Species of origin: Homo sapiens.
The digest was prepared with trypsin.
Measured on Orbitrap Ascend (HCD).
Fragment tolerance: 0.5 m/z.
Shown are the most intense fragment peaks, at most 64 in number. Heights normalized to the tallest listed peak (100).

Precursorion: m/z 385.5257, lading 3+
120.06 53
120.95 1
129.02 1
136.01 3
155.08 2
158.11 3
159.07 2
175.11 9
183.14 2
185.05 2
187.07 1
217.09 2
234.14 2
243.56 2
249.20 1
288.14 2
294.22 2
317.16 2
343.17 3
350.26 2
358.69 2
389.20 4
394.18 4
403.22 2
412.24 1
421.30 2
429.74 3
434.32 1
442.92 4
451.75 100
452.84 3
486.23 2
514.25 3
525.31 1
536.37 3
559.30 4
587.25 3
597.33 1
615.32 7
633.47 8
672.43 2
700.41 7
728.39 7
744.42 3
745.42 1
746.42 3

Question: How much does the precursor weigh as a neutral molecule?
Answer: With 1.00728 as the proton mass, (m/z − 1.00728) × 3 = 1153.555 Da.

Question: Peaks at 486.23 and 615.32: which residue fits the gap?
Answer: The gap is 129.09, which matches glutamate (E), residue mass 129.04.

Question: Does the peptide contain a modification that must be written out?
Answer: Yes. Modification list: a heavy SILAC label on R10.

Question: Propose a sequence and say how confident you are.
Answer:
  THGPFEAVMR[+10.0083], high, 95%

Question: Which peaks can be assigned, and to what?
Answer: 486.23 y4, 615.32 y5 +E, 744.42 y6-H2O, 120.06 immonium F, 745.42 y6-H2O 13C